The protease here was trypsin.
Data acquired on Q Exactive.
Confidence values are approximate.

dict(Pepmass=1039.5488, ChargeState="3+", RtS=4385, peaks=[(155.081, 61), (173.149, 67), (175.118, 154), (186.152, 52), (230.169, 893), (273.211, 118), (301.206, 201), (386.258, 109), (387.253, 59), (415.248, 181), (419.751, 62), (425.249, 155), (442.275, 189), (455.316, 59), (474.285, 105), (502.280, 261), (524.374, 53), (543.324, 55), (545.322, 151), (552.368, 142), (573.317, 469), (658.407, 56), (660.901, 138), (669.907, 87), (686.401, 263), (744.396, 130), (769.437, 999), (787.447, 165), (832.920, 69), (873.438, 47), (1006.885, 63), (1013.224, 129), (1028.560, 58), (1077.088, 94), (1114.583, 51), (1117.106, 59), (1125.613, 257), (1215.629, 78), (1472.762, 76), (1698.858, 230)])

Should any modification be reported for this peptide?
Yes. On the peptide: a TMT 6/10/11-plex tag on the N-terminus, phosphorylation on T6 and a TMT 6/10/11-plex tag on K9.

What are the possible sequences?
  [TMT6plex]-ANSALT[Phospho]PPK[TMT6plex]PESGLTLQESNTPGLR | 0.99

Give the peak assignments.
{"internal-PG": 155.081, "y1": 175.118, "cleaved tag": 230.169, "a1": 273.211, "b1": 301.206, "a2": 387.253, "b2": 415.248, "y4-NH3": 425.249, "y4": 442.275, "internal-PK[TMT6plex]": 455.316, "a3": 474.285, "b3": 502.280, "y5": 543.324, "a4": 545.322, "internal-PPK[TMT6plex]": 552.368, "b4": 573.317, "a5": 658.407, "b9-H3PO4 2+": 660.901, "b5": 686.401, "y7": 744.396, "b6-H3PO4": 769.437, "y8": 873.438, "parent-H3PO4 3+": 1006.885, "y17 2+": 1028.560, "y18 2+": 1077.088, "y10": 1114.583, "y19-NH3 2+": 1117.106, "y19 2+": 1125.613, "y11": 1215.629, "y14": 1472.762, "y16": 1698.858}

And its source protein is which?
Specifically androgen-regulated gene protein (SARG, Q9BW04), residues 451 to 475.